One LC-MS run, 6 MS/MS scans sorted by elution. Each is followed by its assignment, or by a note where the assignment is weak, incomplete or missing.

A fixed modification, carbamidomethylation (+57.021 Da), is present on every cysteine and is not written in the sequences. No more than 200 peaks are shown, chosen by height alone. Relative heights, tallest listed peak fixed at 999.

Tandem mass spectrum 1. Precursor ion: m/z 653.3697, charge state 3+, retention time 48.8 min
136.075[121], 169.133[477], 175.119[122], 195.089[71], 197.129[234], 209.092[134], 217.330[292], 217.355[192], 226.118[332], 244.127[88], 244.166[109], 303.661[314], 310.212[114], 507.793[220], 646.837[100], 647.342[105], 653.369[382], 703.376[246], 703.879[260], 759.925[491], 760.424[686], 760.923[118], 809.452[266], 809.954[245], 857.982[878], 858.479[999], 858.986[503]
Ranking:
1. DKPVLLYDNTRGQLVAR | 90%
Modified residues: none; Molecular formula: C86H144N26O26; Precursor mass error: +6.5 ppm; Order taken from the database: D1-K2, Y7-D8, N9-A16
Peak assignments:
- y1 +R, 175.12
- y9(2+), 507.79
- y11(2+) +YD, 646.84
- y12(2+) +L, 703.38
- y13(2+) +L, 759.93
- y14(2+) +V, 809.45
- y15(2+) +P, 857.98
- b2 +DK, 244.13
- b2-18, 226.12
- internal PV-28, 169.13
- internal PV, 197.13
- internal PVL, 310.21
- imm. Y, 136.08
- y11(2+) M+1, 647.34
- y12(2+) M+1, 703.88
- y13(2+) M+1, 760.42
- y13(2+) M+2, 760.92
- y14(2+) M+1, 809.95
- y15(2+) M+1, 858.48
- y15(2+) M+2, 858.99

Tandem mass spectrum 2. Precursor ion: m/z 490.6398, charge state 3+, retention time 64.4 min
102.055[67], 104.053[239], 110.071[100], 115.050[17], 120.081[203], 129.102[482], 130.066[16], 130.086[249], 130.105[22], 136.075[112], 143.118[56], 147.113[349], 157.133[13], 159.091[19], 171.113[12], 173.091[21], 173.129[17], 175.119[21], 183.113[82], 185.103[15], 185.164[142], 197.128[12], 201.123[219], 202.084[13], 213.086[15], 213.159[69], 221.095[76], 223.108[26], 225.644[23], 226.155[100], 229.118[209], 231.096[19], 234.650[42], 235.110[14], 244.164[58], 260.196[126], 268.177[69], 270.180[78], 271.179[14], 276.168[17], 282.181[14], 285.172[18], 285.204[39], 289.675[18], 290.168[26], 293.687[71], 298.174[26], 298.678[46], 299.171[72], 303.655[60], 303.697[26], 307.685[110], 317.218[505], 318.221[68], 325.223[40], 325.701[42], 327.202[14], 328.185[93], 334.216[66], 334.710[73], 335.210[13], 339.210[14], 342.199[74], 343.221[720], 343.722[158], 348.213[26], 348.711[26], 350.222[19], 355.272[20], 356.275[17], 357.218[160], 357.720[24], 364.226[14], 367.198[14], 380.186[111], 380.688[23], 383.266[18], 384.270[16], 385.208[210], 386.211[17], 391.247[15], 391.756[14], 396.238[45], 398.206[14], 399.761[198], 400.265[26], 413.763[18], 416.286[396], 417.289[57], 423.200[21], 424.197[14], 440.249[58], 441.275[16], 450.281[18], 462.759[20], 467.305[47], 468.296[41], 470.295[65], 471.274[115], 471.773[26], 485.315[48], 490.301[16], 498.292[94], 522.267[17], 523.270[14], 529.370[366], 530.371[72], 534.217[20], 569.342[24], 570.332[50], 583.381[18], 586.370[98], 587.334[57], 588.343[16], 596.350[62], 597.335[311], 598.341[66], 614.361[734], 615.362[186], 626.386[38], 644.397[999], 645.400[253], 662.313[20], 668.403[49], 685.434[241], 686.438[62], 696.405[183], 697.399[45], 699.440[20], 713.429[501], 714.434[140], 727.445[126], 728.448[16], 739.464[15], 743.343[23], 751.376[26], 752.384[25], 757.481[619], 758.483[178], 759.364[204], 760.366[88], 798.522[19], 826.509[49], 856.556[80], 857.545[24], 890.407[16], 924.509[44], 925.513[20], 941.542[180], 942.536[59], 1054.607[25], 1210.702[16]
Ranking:
1. KRVTEVLDLVGLK | 99%
Modified residues: none; Molecular formula: C66H120N18O19; Precursor mass error: -0.1 ppm; Order taken from the database: K1-R2, V3-T4
Peak assignments:
- y1 +K, 147.11
- y2 +L, 260.20
- y3 +G, 317.22
- y4 +V, 416.29
- y5 +L, 529.37
- y6 +D, 644.40
- y7 +L, 757.48
- y8 +V, 856.56
- b2 +KR, 285.20
- b4 +VT, 485.32
- b5 +E, 614.36
- b5(2+), 307.69
- b6 +V, 713.43
- b6(2+), 357.22
- b7 +L, 826.51
- b7(2+), 413.76
- b8 +D, 941.54
- b8(2+), 471.27
- y1-18, 129.10
- y1-17, 130.09
- y6-18, 626.39
- y7-18, 739.46
- b2-17, 268.18
- b4-18, 467.31
- b4-17, 468.30
- b4-17(2+), 234.65
- b5-18, 596.35
- b5-17, 597.34
- b5-18(2+), 298.68
- b5-17(2+), 299.17
- b6-17, 696.41
- b6-18(2+), 348.21
- b8-17, 924.51
- b8-17(2+), 462.76
- a5, 586.37
- a6, 685.43
- a7, 798.52
- internal GL-28, 143.12
- internal GL, 171.11
- internal VT-28, 173.13
- internal VT-18, 183.11
- internal VL-28, 185.16
- internal VT, 201.12
- internal TE-18, 213.09
- internal VL, 213.16
- internal EV, 229.12
- internal TE, 231.10
- internal LVG, 270.18
- internal VLD, 328.19
- internal EVL, 342.20
- internal LVGL, 383.27
- internal DLVG, 385.21
- imm. E, 102.06
- y1-18 M+1, 130.11
- y3 M+1, 318.22
- b6(2+) M+1, 357.72
- internal DLVG M+1, 386.21
- y4 M+1, 417.29
- b8(2+) M+1, 471.77
- y5 M+1, 530.37
- b5-17 M+1, 598.34
- b5 M+1, 615.36
- y6 M+1, 645.40
- a6 M+1, 686.44
- b6 M+1, 714.43
- y7 M+1, 758.48
- b8-17 M+1, 925.51

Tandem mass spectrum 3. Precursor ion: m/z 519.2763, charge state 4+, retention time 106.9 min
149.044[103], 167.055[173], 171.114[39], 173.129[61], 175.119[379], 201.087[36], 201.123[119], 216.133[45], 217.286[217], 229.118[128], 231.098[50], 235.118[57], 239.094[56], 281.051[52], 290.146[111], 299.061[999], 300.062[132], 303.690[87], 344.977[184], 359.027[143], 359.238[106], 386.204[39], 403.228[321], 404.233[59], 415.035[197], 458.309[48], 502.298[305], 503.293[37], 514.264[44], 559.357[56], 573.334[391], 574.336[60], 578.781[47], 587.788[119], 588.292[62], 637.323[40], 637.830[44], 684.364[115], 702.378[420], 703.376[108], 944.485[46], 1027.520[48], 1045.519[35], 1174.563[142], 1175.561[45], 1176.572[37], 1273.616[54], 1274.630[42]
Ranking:
1. SKLDHYSITEVVEAVLDR | 99%
Modified residues: none; Molecular formula: C91H148N24O31; Precursor mass error: +0.9 ppm; Order taken from the database: S1-K2, L3-I8
Peak assignments:
- y1 +R, 175.12
- y2 +D, 290.15
- y3 +L, 403.23
- y4 +V, 502.30
- y5 +A, 573.33
- y6 +E, 702.38
- b2 +SK, 216.13
- b8, 944.49
- b9 +T, 1045.52
- b10 +E, 1174.56
- b10(2+), 587.79
- b11(2+) +V, 637.32
- y3-17, 386.20
- y6-18, 684.36
- b9-18, 1027.52
- b9-18(2+), 514.26
- b10-18(2+), 578.78
- internal AV, 171.11
- internal SI-28, 173.13
- internal EA, 201.09
- internal SI, 201.12
- internal LD, 229.12
- internal TE, 231.10
- y3 M+1, 404.23
- y5 M+1, 574.34
- b10(2+) M+1, 588.29
- b11(2+) M+1, 637.83
- y6 M+1, 703.38
- b10 M+1, 1175.56
- b10 M+2, 1176.57

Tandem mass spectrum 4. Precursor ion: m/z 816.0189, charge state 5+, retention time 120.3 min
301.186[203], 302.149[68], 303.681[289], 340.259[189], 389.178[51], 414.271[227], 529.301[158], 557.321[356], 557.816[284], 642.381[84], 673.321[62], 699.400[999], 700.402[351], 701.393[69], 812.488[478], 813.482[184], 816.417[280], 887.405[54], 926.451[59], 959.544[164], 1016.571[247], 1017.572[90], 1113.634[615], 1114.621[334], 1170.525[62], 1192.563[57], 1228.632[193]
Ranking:
1. LILPVDSKEANAFADYTEVKDTEGAAVDPGFLGLDIGPK | 90%
Modified residues: none; Molecular formula: C184H287N43O61; Precursor mass error: -2.4 ppm; Order taken from the database: P4-D28, G37-K39
Peak assignments:
- y3 +GPK, 301.19
- y4 +I, 414.27
- y5 +D, 529.30
- y6 +L, 642.38
- y7 +G, 699.40
- y8 +L, 812.49
- y9 +F, 959.54
- y10 +G, 1016.57
- y11 +P, 1113.63
- y11(2+), 557.32
- b3 +LIL, 340.26
- internal PGF, 302.15
- y7 M+1, 700.40
- y10 M+1, 1017.57

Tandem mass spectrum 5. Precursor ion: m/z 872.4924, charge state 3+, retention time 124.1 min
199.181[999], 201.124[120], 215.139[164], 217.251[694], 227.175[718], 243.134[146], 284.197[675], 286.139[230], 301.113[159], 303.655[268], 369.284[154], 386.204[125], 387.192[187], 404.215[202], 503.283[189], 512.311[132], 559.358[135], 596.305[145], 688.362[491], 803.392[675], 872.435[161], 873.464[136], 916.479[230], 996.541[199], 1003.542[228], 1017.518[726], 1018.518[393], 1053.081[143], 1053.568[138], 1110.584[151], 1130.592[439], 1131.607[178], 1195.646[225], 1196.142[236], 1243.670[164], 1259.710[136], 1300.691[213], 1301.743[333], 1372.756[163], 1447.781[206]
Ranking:
1. LLGIDLGGTSIKFGILTLDGQVQEK | 99%
Modified residues: none; Molecular formula: C118H199N29O37; Precursor mass error: -1.1 ppm; Order taken from the database: I4-D5, L6-K12, G20-Q21, Q23-K25
Peak assignments:
- y3 +QEK, 404.22
- y4 +V, 503.28
- y6 +GQ, 688.36
- y7 +D, 803.39
- y8 +L, 916.48
- y9 +T, 1017.52
- y10 +L, 1130.59
- y11 +I, 1243.67
- y12 +G, 1300.69
- y13 +F, 1447.78
- b2 +LL, 227.18
- b3 +G, 284.20
- b5 +ID, 512.31
- y3-18, 386.20
- y3-17, 387.19
- a2, 199.18
- internal SI, 201.12
- internal LT, 215.14
- internal GID, 286.14
- internal DGQ, 301.11
- y9 M+1, 1018.52

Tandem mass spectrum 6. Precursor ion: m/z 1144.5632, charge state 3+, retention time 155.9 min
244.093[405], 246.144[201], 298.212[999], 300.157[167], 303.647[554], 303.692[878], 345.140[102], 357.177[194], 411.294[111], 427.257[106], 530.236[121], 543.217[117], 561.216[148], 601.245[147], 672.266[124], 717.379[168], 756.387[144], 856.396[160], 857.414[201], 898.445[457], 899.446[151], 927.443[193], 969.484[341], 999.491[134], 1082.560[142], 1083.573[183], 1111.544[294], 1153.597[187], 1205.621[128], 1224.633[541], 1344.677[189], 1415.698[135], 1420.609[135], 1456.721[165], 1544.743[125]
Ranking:
1. ILAIEDQDLAAALADFAEEQGKIAEESTNELN | 60%
2. something else | 40%
Peak assignments:
- y2 +LN, 246.14
- b3 +ILA, 298.21
- b4 +I, 411.29
- b8, 898.45
- b10 +LA, 1082.56
- b11 +A, 1153.60
- b12 +A, 1224.63
- y3-18, 357.18
- internal TNE, 345.14
- b8 M+1, 899.45

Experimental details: The sample was taken from Streptococcus mutans serotype C. Sample details: material: cytoplasmic membrane; medium: Terleckyj defined medium; genotype: wild type. The peptides come from proteins digested with trypsin. Instrument used: Q Exactive HF.